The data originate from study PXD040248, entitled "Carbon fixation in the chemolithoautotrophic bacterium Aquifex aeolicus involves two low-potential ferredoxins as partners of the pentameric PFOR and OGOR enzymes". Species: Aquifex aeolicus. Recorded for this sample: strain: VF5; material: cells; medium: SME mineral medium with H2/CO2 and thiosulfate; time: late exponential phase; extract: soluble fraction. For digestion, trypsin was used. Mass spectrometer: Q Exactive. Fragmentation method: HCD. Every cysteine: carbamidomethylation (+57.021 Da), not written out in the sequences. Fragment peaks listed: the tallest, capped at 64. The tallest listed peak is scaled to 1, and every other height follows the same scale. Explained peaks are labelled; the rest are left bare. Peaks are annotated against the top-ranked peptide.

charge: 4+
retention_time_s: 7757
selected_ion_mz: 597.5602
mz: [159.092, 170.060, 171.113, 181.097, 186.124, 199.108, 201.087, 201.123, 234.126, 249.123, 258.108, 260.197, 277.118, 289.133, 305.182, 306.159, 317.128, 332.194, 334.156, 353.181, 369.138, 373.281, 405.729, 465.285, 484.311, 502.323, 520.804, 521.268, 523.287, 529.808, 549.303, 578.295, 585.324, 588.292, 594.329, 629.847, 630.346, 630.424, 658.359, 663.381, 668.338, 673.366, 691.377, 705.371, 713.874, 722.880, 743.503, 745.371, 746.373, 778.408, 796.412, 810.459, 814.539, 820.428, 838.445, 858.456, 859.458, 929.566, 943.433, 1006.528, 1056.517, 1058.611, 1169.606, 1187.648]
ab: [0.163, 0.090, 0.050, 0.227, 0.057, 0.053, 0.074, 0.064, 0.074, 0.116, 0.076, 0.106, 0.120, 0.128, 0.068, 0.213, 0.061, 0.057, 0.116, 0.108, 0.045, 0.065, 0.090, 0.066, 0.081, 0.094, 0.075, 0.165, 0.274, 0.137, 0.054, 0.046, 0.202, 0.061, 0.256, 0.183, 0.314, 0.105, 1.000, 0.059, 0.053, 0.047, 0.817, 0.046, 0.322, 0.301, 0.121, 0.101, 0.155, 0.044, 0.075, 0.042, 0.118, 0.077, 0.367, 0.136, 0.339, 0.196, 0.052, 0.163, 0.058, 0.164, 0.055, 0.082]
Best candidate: no reliable match
Precursor neutral mass: 2386.212 Da